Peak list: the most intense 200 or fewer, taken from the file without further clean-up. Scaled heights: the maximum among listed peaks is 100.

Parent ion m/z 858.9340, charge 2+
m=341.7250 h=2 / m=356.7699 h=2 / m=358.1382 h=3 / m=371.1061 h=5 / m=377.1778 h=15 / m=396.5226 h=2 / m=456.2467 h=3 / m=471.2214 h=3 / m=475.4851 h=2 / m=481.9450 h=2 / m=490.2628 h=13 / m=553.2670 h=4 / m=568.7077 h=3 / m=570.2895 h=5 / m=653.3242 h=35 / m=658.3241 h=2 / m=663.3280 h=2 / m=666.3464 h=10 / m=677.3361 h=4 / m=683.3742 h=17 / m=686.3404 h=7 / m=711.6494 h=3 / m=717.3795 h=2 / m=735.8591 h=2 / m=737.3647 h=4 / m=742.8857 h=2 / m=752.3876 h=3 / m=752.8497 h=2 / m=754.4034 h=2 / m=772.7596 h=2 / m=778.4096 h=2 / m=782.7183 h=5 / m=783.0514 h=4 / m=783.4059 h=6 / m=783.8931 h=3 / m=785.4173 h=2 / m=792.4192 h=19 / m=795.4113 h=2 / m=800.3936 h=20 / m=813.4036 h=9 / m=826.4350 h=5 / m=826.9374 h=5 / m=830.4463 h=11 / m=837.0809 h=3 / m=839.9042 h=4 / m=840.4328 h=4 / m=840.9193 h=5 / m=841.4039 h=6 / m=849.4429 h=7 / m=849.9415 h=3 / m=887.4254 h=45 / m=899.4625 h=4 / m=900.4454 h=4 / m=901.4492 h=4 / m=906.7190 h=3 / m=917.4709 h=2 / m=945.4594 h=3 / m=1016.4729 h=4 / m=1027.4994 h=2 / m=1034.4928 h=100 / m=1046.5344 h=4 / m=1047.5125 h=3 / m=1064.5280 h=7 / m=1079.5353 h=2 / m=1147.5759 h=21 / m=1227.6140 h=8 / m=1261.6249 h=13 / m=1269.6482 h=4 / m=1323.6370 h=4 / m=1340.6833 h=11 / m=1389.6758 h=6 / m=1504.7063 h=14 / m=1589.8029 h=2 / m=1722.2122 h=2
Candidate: LVDQNIFSFYLSRD
P(correct): 0.99
Mods: none | Molecular formula: C79H117N19O24 | Monoisotopic mass: 1715.8519 Da | Bonds covered: 11 of 13 | Protein match: Cathepsin D (CTSD, P07339) | Residues: 223-236 | Measured neutral mass: 1715.853 Da | Order not shown by the fragments: L1-V2, S12-R13
Assignments: 1034.4928 (y(8)) | 887.4254 (y(7)) | 653.3242 (y(5)) | 1147.5759 (y(9)) | 800.3936 (y(6)) | 792.4192 (b(13)++) | 683.3742 (b(6)) | 377.1778 (y(3)) | 1504.7063 (y(12)) | 1261.6249 (y(10)) | 490.2628 (y(4)) | 1340.6833 (b(11)) | 830.4463 (b(7)) | 666.3464 (b(6)-NH3) | 813.4036 (b(7)-NH3) | 1227.6140 (b(10)) | 1064.5280 (b(9)) | 686.3404 (y(11)-H2O++) | 783.4059 (b(13)-H2O++) | 1389.6758 (y(11)) | 570.2895 (b(5)) | 1016.4729 (y(8)-H2O) | 899.4625 (b(8)-H2O) | 900.4454 (b(8)-NH3) | 901.4492 (b(8)-NH3 M+1) | 1046.5344 (b(9)-H2O) | 553.2670 (b(5)-NH3) | 358.1382 (int(DQN)) | 1047.5125 (b(9)-NH3) | 456.2467 (b(4)) | 471.2214 (int(DQNI)) | 783.8931 (b(13)-NH3++) | 752.8497 (y(12)++) | 917.4709 (b(8))

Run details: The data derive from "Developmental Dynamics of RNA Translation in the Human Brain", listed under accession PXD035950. Organism of origin: Homo sapiens. Sample conditions: material: cerebral cortex; time: adult. The digest was prepared with trypsin. Data were collected with CID fragmentation on LTQ Orbitrap Velos.